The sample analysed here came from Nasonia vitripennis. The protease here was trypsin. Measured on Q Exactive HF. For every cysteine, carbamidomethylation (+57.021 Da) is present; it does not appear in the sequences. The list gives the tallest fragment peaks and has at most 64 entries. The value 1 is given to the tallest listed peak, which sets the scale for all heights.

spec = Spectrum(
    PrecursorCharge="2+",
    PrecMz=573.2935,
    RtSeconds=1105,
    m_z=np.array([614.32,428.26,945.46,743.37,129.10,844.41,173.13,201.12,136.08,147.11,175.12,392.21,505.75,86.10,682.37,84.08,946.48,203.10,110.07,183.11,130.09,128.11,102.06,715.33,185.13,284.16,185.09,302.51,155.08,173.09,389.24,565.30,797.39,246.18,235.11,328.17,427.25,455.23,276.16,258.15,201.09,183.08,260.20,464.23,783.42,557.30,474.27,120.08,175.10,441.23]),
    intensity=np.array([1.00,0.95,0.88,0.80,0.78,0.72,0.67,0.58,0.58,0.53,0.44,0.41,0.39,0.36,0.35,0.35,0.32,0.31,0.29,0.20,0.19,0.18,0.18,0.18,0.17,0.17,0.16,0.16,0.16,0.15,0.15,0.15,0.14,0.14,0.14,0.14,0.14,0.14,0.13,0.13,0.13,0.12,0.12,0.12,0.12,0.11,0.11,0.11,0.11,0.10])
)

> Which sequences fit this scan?
VTTTEGEPVGR
Probability correct: 0.99

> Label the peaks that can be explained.
102.06 = imm E | 173.13 = a2 | 175.10 = internal TT-CO | 175.12 = y1 | 183.11 = b2-H2O | 185.09 = internal TT-H2O | 201.12 = b2 | 203.10 = internal TT | 284.16 = b3-H2O | 428.26 = y4 | 464.23 = y9-H2O 2+ | 557.30 = y5 | 614.32 = y6 | 743.37 = y7 | 844.41 = y8 | 945.46 = y9